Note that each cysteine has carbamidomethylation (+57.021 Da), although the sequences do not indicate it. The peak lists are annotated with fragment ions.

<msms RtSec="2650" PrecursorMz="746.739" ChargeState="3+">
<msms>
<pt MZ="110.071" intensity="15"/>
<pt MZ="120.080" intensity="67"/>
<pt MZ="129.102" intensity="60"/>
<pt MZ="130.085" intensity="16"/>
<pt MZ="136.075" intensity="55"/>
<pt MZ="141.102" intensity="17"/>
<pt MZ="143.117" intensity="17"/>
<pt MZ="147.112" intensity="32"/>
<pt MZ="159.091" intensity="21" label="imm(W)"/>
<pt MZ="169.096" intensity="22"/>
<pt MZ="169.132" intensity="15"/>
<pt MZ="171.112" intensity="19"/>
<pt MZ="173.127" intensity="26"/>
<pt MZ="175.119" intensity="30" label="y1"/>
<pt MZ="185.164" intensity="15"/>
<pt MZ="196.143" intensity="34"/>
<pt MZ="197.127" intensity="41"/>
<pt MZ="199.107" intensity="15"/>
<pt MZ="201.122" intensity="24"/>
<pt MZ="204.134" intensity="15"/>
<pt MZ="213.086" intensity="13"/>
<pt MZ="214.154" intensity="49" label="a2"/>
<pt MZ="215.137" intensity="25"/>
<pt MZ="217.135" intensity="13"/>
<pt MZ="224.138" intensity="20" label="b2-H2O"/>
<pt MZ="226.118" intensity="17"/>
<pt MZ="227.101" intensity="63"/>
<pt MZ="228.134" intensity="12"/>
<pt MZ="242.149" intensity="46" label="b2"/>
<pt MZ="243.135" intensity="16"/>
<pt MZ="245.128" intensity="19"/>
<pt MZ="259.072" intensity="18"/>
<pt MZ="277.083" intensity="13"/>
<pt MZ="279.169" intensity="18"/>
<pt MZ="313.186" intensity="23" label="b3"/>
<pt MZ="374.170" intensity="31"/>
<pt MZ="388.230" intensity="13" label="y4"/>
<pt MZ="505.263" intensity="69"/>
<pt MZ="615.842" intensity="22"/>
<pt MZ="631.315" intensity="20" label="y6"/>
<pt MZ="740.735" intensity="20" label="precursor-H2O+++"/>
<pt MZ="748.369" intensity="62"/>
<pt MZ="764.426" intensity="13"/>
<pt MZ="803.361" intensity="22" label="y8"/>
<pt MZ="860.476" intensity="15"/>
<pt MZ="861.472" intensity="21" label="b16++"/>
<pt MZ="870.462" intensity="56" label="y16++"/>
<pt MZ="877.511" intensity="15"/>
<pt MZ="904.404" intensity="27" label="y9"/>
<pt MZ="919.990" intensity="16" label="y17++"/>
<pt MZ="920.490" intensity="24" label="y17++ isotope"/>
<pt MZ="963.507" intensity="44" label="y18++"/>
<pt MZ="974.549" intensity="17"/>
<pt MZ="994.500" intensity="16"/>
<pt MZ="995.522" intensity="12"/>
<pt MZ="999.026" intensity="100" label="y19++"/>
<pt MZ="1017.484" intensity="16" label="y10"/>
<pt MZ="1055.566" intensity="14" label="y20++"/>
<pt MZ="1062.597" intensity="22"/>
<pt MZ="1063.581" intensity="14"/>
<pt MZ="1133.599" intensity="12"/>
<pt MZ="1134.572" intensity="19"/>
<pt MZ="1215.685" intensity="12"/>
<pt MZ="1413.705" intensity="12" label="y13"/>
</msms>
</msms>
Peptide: QLASVGIRPWLLTGDNEAAAR
Match probability: 0.99
Alternative assignments: none found
Modifications: none; Molecular formula: C98H160N30O30; Theoretical neutral mass: 2237.1917 Da; Explained intensity: 36%; Bonds covered: 13 of 20; Precursor neutral mass: 2237.195 Da

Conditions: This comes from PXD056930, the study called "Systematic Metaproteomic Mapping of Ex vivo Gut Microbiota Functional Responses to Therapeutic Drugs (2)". The sample: organism: human gut metagenome; material: feces (ex vivo cultured gut microbiota). The digestion used trypsin. The fragmentation method was HCD, and the measurements were made on Orbitrap Exploris 480.